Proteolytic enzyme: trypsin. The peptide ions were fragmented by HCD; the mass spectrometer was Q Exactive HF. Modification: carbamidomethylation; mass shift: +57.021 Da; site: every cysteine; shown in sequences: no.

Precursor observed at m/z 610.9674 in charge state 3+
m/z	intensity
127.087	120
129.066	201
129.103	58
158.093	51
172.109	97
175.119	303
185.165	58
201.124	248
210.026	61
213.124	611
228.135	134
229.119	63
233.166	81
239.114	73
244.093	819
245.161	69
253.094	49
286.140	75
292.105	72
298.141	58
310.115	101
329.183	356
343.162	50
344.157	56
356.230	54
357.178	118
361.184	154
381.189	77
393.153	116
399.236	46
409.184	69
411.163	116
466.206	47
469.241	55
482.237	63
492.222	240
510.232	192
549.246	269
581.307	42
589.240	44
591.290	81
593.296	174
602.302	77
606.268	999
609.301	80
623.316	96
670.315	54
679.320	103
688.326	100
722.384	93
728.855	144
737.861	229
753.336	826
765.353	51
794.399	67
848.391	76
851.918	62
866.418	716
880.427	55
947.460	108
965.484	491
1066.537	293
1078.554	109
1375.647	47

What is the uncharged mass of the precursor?
Take the m/z, subtract 1.00728, multiply what remains by 3, and you get 1829.880 Da.

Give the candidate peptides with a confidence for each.
AGDIVGDHTVLFGGMGER (firm)

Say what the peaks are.
b2+ (129.07); y1-NH3+ (158.09); y1+ (175.12); int. TV (201.12); int. DI (229.12); int. HT (239.11); b3+ (244.09); int. DH (253.09); int. GDI (286.14); int. GDH (310.12); a4+ (329.18); y3-NH3+ (344.16); b4+ (357.18); y3+ (361.18); int. VGDH (409.18); int. GDHT (411.16); y4+ (492.22); y5+ (549.25); y6-NH3+ (589.24); y11-H2O++ (593.30); y11++ (602.30); y6+ (606.27); y13-H2O++ (679.32); y13++ (688.33); y14-H2O++ (728.86); y14++ (737.86); y7+ (753.34); b8+ (765.35); y15++ (794.40); b9-H2O+ (848.39); y16++ (851.92); y8+ (866.42); y17++ (880.43); b10-H2O+ (947.46); y10+ (1066.54); b11+ (1078.55); y13+ (1375.65)

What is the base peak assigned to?
Ion y6+ is the peak at m/z 606.268: the last 6 residues (GGMGER), charge 1+.

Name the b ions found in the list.
b2, b3, b4, b8 and b11.

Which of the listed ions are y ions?
y1, y3, y4, y5, y6, y7, y8, y10, y11, y13, y14, y15, y16 and y17.

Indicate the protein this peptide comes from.
4-hydroxy-tetrahydrodipicolinate reductase (dapB, A0A0S4KP47), residues 209 to 226.